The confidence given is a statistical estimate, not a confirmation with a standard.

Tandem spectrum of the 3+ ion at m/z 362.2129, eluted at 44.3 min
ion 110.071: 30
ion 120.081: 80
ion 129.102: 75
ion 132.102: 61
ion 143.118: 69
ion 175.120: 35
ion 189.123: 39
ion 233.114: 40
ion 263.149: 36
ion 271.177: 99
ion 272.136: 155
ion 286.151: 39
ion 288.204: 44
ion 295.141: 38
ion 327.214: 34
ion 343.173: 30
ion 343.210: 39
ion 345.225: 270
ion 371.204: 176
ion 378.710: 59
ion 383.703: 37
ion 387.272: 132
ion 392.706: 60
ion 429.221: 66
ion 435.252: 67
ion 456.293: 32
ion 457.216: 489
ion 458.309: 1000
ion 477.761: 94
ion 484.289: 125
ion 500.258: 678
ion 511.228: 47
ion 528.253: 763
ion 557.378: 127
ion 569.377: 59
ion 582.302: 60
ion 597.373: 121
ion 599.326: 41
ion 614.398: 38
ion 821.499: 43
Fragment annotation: 132.102 (y1+), 288.204 (y2+), 387.272 (y3+), 458.309 (y4+), 557.378 (y5+), 286.151 (b2+), 343.173 (b3+), 457.216 (b4+), 528.253 (b5+), 271.177 (y2-NH3+), 511.228 (b5-NH3+), 429.221 (a4+), 500.258 (a5+), 327.214 (int(AVR))
Best match: REGNAVAVRL
Reliability: very high
Modifications: none
Formula: C45H81N17O14
Calculated monoisotopic mass: 1083.6149 Da
Cleavages seen: 8 of 9
From protein: Scaffold protein ILK (ILK, Q13418)
Position in protein: 9-18
Species: Homo sapiens
Precursor neutral mass: 1083.617 Da

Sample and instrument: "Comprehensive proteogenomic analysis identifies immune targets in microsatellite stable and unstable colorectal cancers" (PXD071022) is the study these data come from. Organism(s): Homo sapiens. The experiment did not involve protease digestion of the sample. The instrument in this experiment was Orbitrap Ascend.